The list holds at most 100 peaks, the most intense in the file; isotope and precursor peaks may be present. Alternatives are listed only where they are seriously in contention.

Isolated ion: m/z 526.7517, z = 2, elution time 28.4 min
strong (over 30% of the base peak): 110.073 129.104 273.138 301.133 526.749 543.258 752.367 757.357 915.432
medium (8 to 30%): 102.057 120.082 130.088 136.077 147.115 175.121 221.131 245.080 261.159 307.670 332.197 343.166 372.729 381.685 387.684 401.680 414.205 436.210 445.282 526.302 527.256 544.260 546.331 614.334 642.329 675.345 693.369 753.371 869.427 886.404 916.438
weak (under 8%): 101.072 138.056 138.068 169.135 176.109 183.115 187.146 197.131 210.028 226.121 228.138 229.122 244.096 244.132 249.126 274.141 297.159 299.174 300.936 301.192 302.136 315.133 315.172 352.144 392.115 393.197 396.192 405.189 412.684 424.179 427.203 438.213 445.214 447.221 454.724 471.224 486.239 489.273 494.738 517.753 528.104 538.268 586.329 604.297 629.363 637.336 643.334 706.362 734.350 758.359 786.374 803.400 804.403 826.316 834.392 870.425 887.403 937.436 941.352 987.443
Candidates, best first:
1. HYS[+27.9949]VYAER, fairly confident
PTMs: formylation on S3
Precursor mass error: +15.7 ppm
Explained intensity: 37%
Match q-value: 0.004
Precursor neutral mass: 1051.489 Da
Stretches of unproven order: Y5-E7
Identified fragments: 110.073 H immonium | 526.749 precursor^2 | 752.367 y(6) | 915.432 y(7) | 273.138 a(2) | 301.133 b(2) | 916.438 y(7) 13C | 175.121 y(1) | 753.371 y(6) 13C | 136.077 Y immonium | 102.057 E immonium | 538.268 y(4) | 274.141 a(2) 13C | 637.336 y(5) | 734.350 y(6)-H2O | 302.136 b(2) 13C

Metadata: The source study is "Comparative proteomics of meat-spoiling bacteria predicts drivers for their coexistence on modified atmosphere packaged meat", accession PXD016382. Sample conditions: material: bacterial cells; medium: meat simulation medium; time: exponential growth phase. Digestion of the proteins employed trypsin. Fragment spectra were generated by HCD and measured on Q Exactive HF-X.